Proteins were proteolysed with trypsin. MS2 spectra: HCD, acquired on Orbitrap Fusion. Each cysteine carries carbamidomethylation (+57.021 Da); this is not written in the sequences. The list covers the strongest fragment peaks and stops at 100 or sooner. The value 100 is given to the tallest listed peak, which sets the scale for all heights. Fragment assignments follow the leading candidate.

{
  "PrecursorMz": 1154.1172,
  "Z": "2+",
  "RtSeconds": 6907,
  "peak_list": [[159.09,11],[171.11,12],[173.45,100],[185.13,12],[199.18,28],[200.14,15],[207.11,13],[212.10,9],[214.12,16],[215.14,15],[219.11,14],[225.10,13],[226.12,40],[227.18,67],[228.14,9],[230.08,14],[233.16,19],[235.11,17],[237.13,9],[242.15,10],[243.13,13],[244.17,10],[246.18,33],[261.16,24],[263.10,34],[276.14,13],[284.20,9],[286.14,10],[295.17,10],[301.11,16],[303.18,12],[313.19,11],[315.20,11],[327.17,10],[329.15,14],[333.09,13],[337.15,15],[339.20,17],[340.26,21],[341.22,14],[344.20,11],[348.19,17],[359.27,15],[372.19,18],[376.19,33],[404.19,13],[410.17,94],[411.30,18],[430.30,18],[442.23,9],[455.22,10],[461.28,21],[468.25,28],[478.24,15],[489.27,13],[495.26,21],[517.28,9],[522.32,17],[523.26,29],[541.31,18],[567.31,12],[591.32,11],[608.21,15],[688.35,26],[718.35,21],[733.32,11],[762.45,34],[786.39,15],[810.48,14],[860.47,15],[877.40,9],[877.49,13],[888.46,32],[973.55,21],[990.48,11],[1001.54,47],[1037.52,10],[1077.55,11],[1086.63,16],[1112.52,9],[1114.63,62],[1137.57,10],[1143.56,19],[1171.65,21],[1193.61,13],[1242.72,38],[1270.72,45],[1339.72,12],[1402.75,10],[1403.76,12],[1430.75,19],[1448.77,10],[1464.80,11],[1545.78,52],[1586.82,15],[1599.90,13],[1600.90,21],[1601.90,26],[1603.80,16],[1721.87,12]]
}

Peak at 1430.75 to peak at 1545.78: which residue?
Gap 115.03: asparagine (N) with deamidation, residue mass 115.03.

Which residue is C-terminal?
Lysine (K).

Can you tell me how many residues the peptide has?
21 residues long.

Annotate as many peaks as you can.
[(246.18, "y2"), (359.27, "y3"), (430.30, "y4"), (762.45, "y7"), (877.49, "y8"), (1037.52, "y9"), (1193.61, "y11"), (219.11, "b2"), (718.35, "b6"), (888.46, "b8"), (1001.54, "b9"), (1114.63, "b10"), (1171.65, "b11"), (1270.72, "b12"), (1430.75, "b13"), (1545.78, "b14"), (1402.75, "y13-NH3"), (860.47, "a8"), (973.55, "a9"), (1086.63, "a10"), (1242.72, "a12"), (284.20, "int GLI"), (286.14, "int DGL"), (313.19, "int QAL"), (333.09, "int CN(deam)G"), (340.26, "int LIL"), (376.19, "int FLD"), (404.19, "int GFQA"), (1403.76, "y13-NH3+i")]

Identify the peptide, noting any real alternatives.
AFLDRDGLILGVCN(deam)GFQALVK
Conf.: 0.99

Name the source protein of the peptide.
Phosphoribosylformylglycinamidine synthase (purL, D5RA32), residues 1078 to 1098.